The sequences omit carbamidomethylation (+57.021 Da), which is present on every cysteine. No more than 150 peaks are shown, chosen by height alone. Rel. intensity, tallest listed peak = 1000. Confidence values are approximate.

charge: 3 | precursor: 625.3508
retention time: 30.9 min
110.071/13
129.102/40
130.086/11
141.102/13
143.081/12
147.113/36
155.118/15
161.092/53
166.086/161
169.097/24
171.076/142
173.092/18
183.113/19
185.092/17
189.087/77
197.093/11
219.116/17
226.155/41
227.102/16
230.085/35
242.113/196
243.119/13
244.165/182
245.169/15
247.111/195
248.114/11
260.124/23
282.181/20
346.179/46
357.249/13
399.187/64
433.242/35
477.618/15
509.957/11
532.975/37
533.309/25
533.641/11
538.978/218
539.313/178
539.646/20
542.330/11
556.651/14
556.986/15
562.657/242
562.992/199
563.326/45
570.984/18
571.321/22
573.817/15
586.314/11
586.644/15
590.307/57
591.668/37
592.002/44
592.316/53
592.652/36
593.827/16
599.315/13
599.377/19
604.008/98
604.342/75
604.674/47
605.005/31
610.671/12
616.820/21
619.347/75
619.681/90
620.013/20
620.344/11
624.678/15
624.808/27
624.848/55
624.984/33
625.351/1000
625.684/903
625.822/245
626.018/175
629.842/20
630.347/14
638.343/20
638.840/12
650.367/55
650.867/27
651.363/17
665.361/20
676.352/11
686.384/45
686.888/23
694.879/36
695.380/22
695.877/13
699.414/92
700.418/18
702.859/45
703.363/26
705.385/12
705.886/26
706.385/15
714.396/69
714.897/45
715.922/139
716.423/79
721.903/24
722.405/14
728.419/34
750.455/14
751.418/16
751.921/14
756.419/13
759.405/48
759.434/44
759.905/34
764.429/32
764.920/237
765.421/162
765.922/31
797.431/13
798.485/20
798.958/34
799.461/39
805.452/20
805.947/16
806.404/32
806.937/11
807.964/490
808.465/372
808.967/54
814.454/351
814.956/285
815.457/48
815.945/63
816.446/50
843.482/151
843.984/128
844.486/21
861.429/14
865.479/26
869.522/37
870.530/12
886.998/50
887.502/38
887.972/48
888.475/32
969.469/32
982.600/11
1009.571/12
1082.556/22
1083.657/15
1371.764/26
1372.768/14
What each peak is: 110.071 = immonium H, 129.102 = y1-H2O, 130.086 = y1-NH3, 141.102 = int. AP-CO, 147.113 = y1, 161.092 = a2, 169.097 = int. AP, 171.076 = b2-H2O, 185.092 = int. PS, 189.087 = b2, 226.155 = y2-H2O, 242.113 = b3-H2O, 243.119 = b3-H2O M+1, 244.165 = y2, 245.169 = y2 M+1, 260.124 = b3, 357.249 = y3, 433.242 = y7²⁺, 538.978 = y14³⁺, 539.313 = y14³⁺ M+1, 539.646 = y14³⁺ M+2, 562.657 = y15³⁺, 562.992 = y15³⁺ M+1, 563.326 = y15³⁺ M+2, 573.817 = b11²⁺, 591.668 = y16³⁺, 592.002 = y16³⁺ M+1, 599.377 = y5, 619.347 = precursor-H2O³⁺, 619.681 = precursor-H2O³⁺ M+1, 620.013 = precursor-H2O³⁺ M+2, 620.344 = precursor-H2O³⁺ M+3, 625.351 = precursor³⁺, 625.684 = precursor³⁺ M+1, 626.018 = precursor³⁺ M+2, 638.343 = b12²⁺, 638.840 = b12²⁺ M+1, 702.859 = b13²⁺, 703.363 = b13²⁺ M+1, 715.922 = y12²⁺, 716.423 = y12²⁺ M+1, 728.419 = y6, 759.405 = b14²⁺, 759.434 = y13²⁺, 759.905 = b14²⁺ M+1, 798.958 = y14-H2O²⁺, 799.461 = y14-H2O²⁺ M+1, 806.937 = b15-H2O²⁺, 807.964 = y14²⁺, 808.465 = y14²⁺ M+1, 808.967 = y14²⁺ M+2, 815.945 = b15²⁺, 816.446 = b15²⁺ M+1, 843.482 = y15²⁺, 843.984 = y15²⁺ M+1, 844.486 = y15²⁺ M+2, 865.479 = y7, 886.998 = y16²⁺, 887.502 = y16²⁺ M+1, 1009.571 = b10
ID: TSAPSPKVLQHEELLPK
Est. probability: 0.99
Mods: none
Chemical formula: C84H140N22O26
Precursor mass error: -0.2 ppm
Share of listed intensity explained: 62%
Cleavages seen: 12 of 16
Precursor neutral mass: 1873.031 Da
Residues whose order the peaks leave open: P6-Q10

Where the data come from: Recorded for this sample: run type: standard. Fragmentation | HCD. Origin: chemical peptide synthesis.